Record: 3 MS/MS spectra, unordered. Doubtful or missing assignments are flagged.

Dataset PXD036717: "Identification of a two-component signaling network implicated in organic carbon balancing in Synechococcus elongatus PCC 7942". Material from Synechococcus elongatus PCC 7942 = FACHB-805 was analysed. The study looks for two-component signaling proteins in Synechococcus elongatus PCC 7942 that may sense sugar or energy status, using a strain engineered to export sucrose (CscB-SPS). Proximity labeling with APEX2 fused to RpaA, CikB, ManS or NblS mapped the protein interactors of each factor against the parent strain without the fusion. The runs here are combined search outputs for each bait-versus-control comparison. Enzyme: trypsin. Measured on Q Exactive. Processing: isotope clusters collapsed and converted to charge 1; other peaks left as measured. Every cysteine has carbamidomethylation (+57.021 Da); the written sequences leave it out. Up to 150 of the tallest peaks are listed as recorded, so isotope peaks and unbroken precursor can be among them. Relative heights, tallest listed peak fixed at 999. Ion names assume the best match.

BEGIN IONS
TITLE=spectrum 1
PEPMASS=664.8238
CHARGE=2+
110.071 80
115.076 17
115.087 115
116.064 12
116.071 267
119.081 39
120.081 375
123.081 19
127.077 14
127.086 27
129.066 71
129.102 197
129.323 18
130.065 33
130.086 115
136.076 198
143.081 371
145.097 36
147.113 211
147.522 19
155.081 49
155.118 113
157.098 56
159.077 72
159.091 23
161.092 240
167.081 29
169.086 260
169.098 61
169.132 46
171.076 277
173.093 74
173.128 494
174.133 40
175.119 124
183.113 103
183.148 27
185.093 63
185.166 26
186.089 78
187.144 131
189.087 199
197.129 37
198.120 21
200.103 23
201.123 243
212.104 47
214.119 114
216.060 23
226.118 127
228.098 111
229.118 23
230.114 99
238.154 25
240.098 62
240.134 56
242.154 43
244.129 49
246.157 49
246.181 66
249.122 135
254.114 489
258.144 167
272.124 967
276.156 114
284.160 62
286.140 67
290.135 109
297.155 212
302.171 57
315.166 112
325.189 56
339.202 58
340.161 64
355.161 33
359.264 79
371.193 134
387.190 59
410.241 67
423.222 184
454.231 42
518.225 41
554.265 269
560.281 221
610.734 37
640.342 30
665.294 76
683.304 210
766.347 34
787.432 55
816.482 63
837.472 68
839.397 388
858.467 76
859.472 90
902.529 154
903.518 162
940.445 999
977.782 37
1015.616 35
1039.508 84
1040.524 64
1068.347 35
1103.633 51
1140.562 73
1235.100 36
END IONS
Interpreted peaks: 940.445 = y(8), 272.124 = b(3)-18, 839.397 = y(7), 120.081 = imm. F, 171.076 = b(2)-18, 554.265 = y(4), 161.092 = a(2), 147.113 = y(1), 683.304 = y(5), 189.087 = b(2), 129.102 = y(1)-18, 423.222 = y(3), 258.144 = y(2)-18, 371.193 = b(4)-18, 130.086 = y(1)-17, 276.156 = y(2), 290.135 = b(3), 1039.508 = y(9), 1140.562 = y(10), 286.140 = int. GVE, 284.160 = int. TTV-18, 387.190 = int. TGVE, 302.171 = int. TTV
ID: STTVTGVEMFQ(deam)K
Match confidence: 0.99
Elemental formula: C57H93N13O21S; Bonds covered: 9 of 11; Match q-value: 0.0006; Neutral mass: 1327.633 Da

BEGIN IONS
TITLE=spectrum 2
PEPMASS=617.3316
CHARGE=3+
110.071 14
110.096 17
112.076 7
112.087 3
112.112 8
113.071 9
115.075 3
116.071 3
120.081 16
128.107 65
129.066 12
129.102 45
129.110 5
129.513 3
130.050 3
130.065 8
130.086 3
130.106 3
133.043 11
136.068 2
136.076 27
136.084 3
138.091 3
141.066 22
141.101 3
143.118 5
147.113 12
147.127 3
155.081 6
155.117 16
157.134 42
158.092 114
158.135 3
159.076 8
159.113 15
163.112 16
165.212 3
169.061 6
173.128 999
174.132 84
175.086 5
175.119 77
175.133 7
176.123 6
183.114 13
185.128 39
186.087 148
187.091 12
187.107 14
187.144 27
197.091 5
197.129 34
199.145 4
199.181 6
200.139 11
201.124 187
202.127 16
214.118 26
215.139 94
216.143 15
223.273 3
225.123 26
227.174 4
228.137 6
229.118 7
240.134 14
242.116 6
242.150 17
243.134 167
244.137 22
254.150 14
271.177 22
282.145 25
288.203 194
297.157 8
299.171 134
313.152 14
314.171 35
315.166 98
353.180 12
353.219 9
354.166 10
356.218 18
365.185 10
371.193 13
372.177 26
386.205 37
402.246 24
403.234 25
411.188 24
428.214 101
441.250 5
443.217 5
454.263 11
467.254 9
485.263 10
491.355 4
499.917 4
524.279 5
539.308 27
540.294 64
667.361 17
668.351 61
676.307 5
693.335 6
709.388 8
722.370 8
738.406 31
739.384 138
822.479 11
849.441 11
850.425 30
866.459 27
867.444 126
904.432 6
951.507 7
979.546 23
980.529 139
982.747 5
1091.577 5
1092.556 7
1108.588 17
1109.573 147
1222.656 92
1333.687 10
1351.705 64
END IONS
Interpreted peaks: 173.128 = a(2), 288.203 = y(2), 201.124 = b(2), 243.134 = int. LE, 186.087 = int. NA, 1109.573 = y(9), 980.529 = y(8), 739.384 = y(6), 299.171 = int. NAL, 867.444 = y(7), 158.092 = y(1)-17, 428.214 = int. NALE, 315.166 = b(3), 215.139 = int. LE-28, 1222.656 = y(10), 174.132 = a(2)+i, 175.119 = y(1), 540.294 = y(4), 1351.705 = y(11), 668.351 = y(5), 157.134 = int. AL-28, 185.128 = int. AL, 386.205 = b(4), 314.171 = int. ALE, 850.425 = y(7)-17, 866.459 = y(15)-17^2, 214.118 = int. VN, 225.123 = int. LE-18, 372.177 = int. EIE, 403.234 = y(3), 244.137 = int. LE+i, 271.177 = y(2)-17, 356.218 = int. LEI, 242.150 = int. LQ, 202.127 = b(2)+i, 216.143 = int. LE-28+i, 110.071 = imm. H, 183.114 = b(2)-18, 371.193 = int. ELQ, 187.091 = int. NA+i, 353.180 = int. ELQ-18, 485.263 = int. LEIE, 1333.687 = y(11)-18, 354.166 = int. EIE-18, 297.157 = b(3)-18, 229.118 = int. N(deam)L, 175.133 = a(2)+2i, 1092.556 = y(9)-17, 176.123 = y(1)+i, 441.250 = int. LQAQ, 112.087 = imm. R-17, 158.135 = int. AL-28+i
ID: TVNALEIELQAQHN(deam)LR
Match confidence: 0.85
Close rivals: TVNALEIELQAQ(deam)HNLR, 0.10
Elemental formula: C79H132N24O27; Bonds covered: 14 of 15; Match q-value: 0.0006; Neutral mass: 1848.973 Da

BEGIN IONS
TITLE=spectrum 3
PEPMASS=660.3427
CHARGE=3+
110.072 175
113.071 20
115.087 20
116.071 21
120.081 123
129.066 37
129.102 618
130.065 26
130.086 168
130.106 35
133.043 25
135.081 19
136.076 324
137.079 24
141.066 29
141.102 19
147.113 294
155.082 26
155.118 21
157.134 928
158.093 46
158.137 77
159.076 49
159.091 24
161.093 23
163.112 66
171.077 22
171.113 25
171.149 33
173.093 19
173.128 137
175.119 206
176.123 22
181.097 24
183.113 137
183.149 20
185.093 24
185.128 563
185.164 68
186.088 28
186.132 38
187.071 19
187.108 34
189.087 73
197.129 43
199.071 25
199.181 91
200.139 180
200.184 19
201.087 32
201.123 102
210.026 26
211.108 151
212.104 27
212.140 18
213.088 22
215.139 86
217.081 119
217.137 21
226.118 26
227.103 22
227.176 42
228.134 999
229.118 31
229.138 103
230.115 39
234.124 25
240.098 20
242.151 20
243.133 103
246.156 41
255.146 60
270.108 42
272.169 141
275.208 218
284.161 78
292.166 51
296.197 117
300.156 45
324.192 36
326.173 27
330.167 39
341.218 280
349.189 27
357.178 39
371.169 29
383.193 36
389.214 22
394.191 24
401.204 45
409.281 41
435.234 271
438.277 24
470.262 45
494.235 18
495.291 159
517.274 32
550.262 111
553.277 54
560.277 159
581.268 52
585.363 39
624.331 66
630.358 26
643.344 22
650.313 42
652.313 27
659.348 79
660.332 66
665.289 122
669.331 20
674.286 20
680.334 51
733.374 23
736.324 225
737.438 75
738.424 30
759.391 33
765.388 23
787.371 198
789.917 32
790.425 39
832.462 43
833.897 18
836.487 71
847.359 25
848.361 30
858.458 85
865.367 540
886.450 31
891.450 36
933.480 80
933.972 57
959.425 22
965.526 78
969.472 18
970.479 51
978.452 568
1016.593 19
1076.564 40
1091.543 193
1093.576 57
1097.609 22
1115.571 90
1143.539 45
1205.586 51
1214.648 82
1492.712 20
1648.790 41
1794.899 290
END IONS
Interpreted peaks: no ion series assigned
ID: unidentified
Neutral mass: 1978.006 Da